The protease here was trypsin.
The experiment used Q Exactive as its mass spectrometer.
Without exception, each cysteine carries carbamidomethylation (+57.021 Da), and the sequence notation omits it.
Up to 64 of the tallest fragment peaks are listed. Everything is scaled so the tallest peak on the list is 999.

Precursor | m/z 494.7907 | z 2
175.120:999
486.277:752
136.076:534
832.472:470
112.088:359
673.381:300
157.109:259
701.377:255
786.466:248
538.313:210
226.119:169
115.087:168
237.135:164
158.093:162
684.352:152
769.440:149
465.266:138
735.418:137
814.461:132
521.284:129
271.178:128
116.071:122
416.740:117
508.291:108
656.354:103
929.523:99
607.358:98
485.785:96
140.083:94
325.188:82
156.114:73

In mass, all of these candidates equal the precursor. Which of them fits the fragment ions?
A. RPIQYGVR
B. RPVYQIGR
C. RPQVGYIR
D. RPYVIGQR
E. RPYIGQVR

Choice C, RPQVGYIR. How many b and y ions match? 5 for A, 5 for B, 9 for C, 5 for D and 5 for E.

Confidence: confident, 99%
Peak assignments:
y1: 175.12
parent-NH3++: 486.28
imm(Y): 136.08
y7: 832.47
imm(R-NH3): 112.09
a6: 673.38
y1-H2O: 157.11
b6: 701.38
a7: 786.47
b5: 538.31
internal PQ: 226.12
b2-NH3: 237.14
y1-NH3: 158.09
b6-NH3: 684.35
y6: 735.42
b7: 814.46
b5-NH3: 521.28
y2-NH3: 271.18
y7++: 416.74
y4: 508.29
y5: 607.36
parent-H2O++: 485.79
internal PQV: 325.19